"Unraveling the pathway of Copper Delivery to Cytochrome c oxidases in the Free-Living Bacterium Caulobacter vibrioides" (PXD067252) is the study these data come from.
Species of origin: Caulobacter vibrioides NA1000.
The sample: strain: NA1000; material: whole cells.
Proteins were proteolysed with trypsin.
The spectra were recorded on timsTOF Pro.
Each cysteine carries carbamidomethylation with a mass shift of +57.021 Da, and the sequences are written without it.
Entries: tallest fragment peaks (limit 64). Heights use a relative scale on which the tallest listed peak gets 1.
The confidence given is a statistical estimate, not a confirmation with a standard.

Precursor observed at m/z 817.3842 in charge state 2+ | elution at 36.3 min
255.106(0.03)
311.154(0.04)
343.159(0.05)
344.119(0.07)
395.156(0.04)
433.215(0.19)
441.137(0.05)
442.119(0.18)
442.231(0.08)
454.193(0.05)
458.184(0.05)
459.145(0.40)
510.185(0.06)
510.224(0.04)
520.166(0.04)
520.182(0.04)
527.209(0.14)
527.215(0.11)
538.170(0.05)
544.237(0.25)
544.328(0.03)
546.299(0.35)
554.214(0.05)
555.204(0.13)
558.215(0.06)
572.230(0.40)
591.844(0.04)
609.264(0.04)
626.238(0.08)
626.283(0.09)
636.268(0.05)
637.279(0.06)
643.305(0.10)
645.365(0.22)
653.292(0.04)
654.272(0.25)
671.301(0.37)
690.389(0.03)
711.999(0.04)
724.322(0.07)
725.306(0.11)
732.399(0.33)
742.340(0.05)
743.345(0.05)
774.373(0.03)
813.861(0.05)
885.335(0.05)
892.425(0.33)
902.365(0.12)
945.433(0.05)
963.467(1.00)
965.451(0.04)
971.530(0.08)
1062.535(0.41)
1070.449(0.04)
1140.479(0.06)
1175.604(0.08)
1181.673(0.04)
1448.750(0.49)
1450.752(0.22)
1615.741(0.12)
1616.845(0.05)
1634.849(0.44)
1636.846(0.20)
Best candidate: NDNDLVACSVLSGNR
Match confidence: secure, 99%
Elemental formula: C64H108N22O26S; Monoisotopic mass: 1632.7526 Da; Explained intensity: 64%; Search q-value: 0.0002; Observed mass: 1632.754 Da; Peptide ends: one end was not made by the enzyme
Annotated peaks:
343.159,int. NDL
344.119,b3
433.215,y4
441.137,b4-18
442.119,b4-17
442.231,int. NDLV
458.184,int. DNDL
459.145,b4
544.237,a5
546.299,y5
554.214,b5-18
555.204,b5-17
572.230,b5
643.305,a6
645.365,y6
653.292,b6-18
654.272,b6-17
671.301,b6
724.322,b7-18
725.306,b7-17
732.399,y7
742.340,b7
885.335,b8-17
892.425,y8
902.365,b8
963.467,y9
1062.535,y10
1070.449,b10-18